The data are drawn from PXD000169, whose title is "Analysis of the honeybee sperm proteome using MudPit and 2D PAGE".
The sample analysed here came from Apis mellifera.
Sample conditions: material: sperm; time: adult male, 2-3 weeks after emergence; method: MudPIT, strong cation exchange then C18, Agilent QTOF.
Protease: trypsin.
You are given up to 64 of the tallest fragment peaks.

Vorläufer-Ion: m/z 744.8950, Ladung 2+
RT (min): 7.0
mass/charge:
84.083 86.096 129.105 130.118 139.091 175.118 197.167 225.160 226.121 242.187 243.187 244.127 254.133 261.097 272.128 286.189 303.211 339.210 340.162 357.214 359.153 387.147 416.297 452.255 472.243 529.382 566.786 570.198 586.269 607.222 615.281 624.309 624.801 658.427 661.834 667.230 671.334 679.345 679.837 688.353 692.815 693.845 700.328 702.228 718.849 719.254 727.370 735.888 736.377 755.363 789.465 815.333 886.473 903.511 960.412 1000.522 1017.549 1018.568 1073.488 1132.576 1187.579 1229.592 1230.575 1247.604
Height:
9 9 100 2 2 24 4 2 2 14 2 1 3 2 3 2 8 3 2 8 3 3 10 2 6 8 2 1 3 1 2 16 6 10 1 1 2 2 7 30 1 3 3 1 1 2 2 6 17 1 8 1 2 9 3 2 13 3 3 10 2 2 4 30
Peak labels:
175.12 y1 +R
303.21 y2 +K
416.30 y3 +I
529.38 y4 +I
658.43 y5 +E
789.47 y6 +M
903.51 y7 +N
452.26 y7++
1017.55 y8 +N
1132.58 y9 +D
566.79 y9++
1247.60 y10 +D
624.31 y10++
688.35 y11++ +K
242.19 b2 +LK
357.21 b3 +D
472.24 b4 +D
700.33 b6 +NN
960.41 b8 +ME
1073.49 b9 +I
286.19 y2-NH3
886.47 y7-NH3
1000.52 y8-NH3
1229.59 y10-H2O
1230.58 y10-NH3
679.35 y11-H2O++
679.84 y11-NH3++
225.16 b2-NH3
339.21 b3-H2O
735.89 precursor-H2O++
736.38 precursor-NH3++
244.13 KD internal
359.15 KDD internal
84.08 K-NH3 immonium
86.10 L/I immonium
243.19 b2 isotope
624.80 y10++ isotope
1018.57 y8 isotope
Potential peptides: {"LKDDNNMEIIKR": "confident"}
Mods: none; Matched intensity: 67%; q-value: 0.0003; From protein: Multiple inositol polyphosphate phosphatase 1 (100578307, A0A7M7G9X0); Residues: 84-95; Observed mass: 1487.775 Da